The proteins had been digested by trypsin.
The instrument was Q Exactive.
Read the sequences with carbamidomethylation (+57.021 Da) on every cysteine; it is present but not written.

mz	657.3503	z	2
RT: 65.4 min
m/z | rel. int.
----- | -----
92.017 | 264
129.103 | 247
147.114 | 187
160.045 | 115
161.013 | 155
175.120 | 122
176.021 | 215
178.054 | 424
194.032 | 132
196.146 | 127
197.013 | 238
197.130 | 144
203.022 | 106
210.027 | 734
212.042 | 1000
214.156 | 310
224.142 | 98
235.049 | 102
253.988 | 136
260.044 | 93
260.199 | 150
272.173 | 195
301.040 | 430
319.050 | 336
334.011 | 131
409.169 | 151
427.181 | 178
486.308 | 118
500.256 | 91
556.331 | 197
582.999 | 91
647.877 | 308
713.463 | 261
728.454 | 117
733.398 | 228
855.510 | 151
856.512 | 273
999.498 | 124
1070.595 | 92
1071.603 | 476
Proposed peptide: KSVHEPMSTGLK [0.90]
Modified residues: none | Calculated mass: 1312.6809 Da | Mass error: +3.9 ppm | Matched intensity: 11% | Backbone bonds with an ion: 4 of 11 | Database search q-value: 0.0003
Assigned peaks:
y1: 147.11
y2: 260.20
y7: 733.40
y9: 999.50
y9++: 500.26
y1-H2O: 129.10